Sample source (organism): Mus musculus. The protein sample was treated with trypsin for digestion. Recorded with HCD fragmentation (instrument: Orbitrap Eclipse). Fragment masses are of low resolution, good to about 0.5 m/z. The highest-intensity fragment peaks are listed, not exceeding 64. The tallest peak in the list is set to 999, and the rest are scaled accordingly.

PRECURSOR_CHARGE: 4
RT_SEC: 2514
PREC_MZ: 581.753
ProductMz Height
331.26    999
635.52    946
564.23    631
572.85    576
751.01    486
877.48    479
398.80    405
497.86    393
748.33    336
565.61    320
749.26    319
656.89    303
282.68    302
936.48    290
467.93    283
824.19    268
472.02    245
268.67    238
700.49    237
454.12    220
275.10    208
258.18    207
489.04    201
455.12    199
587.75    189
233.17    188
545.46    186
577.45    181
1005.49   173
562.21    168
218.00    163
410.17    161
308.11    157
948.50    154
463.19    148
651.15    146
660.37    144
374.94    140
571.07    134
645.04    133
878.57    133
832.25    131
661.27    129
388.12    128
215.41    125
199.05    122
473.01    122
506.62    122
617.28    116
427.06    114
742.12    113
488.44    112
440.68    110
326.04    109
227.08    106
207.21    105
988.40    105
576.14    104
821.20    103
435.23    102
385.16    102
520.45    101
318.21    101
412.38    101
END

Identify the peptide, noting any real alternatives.
1) HHC[Carbamidomethyl]EPYTSFC[Carbamidomethyl]QEIYSHTK	0.99

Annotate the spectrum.
b5(2+) 331.26
y5 635.52
b4 564.23
y12(2+) 751.01
y7 877.48
y6 748.33
y10(2+) 656.89
b4(2+) 282.68
b6 824.19
y11(2+) 700.49
b2 275.10
precursor-18(4+) 577.45
y8 1005.49
b7(2+) 463.19
b10(2+) 660.37
y7 13C 878.57
y13(2+) 832.25
y5-18 617.28
b3 435.23
y3 385.16

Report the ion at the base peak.
Ion: b5(2+). m/z: 331.26. Corresponds to the first 5 residues (HHCEP), charge 2+.

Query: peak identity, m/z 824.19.
At m/z 824.19 the ion is b6, which denotes the first 6 residues (HHCEPY), charge 1+.

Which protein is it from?
MICOS complex subunit Mic26 (Apoo, Q9DCZ4), residues 69 to 86.